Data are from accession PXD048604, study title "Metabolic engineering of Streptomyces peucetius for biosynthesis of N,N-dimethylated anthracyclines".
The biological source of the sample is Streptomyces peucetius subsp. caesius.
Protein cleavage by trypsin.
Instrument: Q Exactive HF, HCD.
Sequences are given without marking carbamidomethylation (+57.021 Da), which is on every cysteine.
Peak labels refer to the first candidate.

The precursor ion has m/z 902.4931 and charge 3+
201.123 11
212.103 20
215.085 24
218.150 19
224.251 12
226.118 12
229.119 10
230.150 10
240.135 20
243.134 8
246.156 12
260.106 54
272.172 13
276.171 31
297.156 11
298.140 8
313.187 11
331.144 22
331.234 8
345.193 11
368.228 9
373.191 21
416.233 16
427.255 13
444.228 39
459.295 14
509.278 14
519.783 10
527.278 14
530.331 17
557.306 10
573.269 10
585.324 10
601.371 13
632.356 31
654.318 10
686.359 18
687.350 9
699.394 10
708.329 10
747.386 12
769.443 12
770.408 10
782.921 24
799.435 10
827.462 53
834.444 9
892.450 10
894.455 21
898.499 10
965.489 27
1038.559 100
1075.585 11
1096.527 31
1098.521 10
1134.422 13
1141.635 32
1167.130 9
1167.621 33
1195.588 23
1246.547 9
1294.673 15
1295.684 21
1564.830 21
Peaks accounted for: 218.150 -> y2 +AK; 331.234 -> y3 +L; 459.295 -> y5 +GA; 230.150 -> y5++; 530.331 -> y6 +A; 601.371 -> y7 +A; 827.462 -> y9 +PE; 1038.559 -> y11 +PN; 519.783 -> y11++; 1295.684 -> y13 +KE; 1564.830 -> y16 +PAT; 782.921 -> y16++; 1167.130 -> y23++; 260.106 -> b3 +GAM; 373.191 -> b4 +I; 444.228 -> b5 +A; 557.306 -> b6 +I; 686.359 -> b7 +E; 799.435 -> b8 +L; 898.499 -> b9 +V; 1141.635 -> b11 +KD; 834.444 -> b16++; 201.123 -> y2-NH3; 345.193 -> a4; 416.233 -> a5; 212.103 -> int. PN; 243.134 -> int. IE; 298.140 -> int. PEA; 313.187 -> int. AGAL; 427.255 -> int. IAIE
Possible peptides:
#1 GAMIAIELVKDPATKEPNPEAAGALAK, probability 99%
Calculated monoisotopic mass: 2704.4470 Da | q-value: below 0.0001 | Protein match: (S)-3-amino-2-methylpropionate transaminase (gabT, A0ABY6ICI4) | Protein positions: 372-398 | Measured neutral mass: 2704.457 Da | Order not shown by the fragments: G1-M3, K10-D11, P12-T14, K15-E16, P17-N18, P19-E20, G23-A24, A26-K27